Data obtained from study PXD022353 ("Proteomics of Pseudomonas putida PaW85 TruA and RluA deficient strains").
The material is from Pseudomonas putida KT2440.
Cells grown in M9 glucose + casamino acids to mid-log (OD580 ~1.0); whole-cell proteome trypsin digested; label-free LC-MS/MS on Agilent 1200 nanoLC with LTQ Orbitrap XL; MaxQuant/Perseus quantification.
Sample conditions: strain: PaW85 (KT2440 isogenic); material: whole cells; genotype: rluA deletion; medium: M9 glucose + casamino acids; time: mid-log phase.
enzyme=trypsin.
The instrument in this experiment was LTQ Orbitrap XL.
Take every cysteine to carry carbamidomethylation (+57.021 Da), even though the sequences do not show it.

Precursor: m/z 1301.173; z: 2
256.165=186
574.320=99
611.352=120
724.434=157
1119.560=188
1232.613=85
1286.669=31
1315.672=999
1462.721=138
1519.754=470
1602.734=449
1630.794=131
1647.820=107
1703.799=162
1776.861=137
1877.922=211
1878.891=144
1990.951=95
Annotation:
y5: 574.320
y10: 1119.560
y12: 1315.672
y13: 1462.721
y14: 1519.754
y15: 1647.820
y16: 1776.861
y17: 1877.922
b3: 256.165
b6: 611.352
b7: 724.434
b12: 1286.669
y15-NH3: 1630.794
Plausible peptides:
1. AALVQQLTEQGFPVTDLTDNELAK [good, 90%]
Modified residues: none; Share of listed intensity explained: 76%; Bond coverage: 10 of 23; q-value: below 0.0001; Protein: L-threonine dehydratase (ilvA-II, Q88CN1); Organism: Pseudomonas putida; Measured neutral mass: 2600.331 Da